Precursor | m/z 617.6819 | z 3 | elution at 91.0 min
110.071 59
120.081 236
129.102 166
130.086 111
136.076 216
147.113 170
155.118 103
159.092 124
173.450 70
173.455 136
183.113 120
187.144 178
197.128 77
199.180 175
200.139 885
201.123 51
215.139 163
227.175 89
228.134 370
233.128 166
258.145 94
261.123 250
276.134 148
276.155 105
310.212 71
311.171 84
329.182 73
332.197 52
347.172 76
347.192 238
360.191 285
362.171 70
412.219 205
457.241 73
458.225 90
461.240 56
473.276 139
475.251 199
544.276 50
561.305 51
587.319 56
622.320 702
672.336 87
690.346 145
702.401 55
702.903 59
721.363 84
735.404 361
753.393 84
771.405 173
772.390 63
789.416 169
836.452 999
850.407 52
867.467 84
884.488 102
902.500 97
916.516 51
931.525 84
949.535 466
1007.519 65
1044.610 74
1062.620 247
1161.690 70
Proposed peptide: NLTTPYVLLTLFQAEK [99%]
Modifications: none
Chemical formula: C87H139N19O25
Explained intensity: 87%
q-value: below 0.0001
Protein match: Membrane protein (SMUL_2650, A0AA86ANE2)
Protein's organism: Sulfurospirillum multivorans
Residues the ladder does not order: N1-L2, T4-Y6
Interpreted peaks: 120.081 = immonium F; 129.102 = y1-18; 130.086 = y1-17; 136.076 = immonium Y; 147.113 = y1; 187.144 = internal LT-28; 197.128 = internal LT-18; 199.180 = internal LL-28; 200.139 = a2; 215.139 = internal LT; 227.175 = internal LL; 228.134 = b2; 233.128 = internal PY-28; 258.145 = y2-18; 261.123 = internal PY; 276.134 = internal FQ; 276.155 = y2; 311.171 = b3-18; 329.182 = b3; 347.172 = internal FQA; 347.192 = y3; 360.191 = internal PYV; 362.171 = internal TPY; 412.219 = b4-18; 457.241 = y4-18; 458.225 = y4-17; 461.240 = internal TPYV; 473.276 = internal PYVL; 475.251 = y4; 622.320 = y5; 672.336 = b6-18; 690.346 = b6; 702.401 = y12-18^2+; 702.903 = y12-18^2+ isotope; 735.404 = y6; 771.405 = b7-18; 772.390 = b7-17; 789.416 = b7; 836.452 = y7; 884.488 = b8-18; 902.500 = b8; 931.525 = y8-18; 949.535 = y8; 1044.610 = y9-18; 1062.620 = y9; 1161.690 = y10

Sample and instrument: Species in the dataset: Sulfurospirillum multivorans and Sulfurospirillum cavolei NBRC 109482. The sample: material: cells; extract: crude extract, short SDS gel cleanup. Proteins were digested with trypsin. Instrument: Orbitrap Fusion (fragmentation by HCD).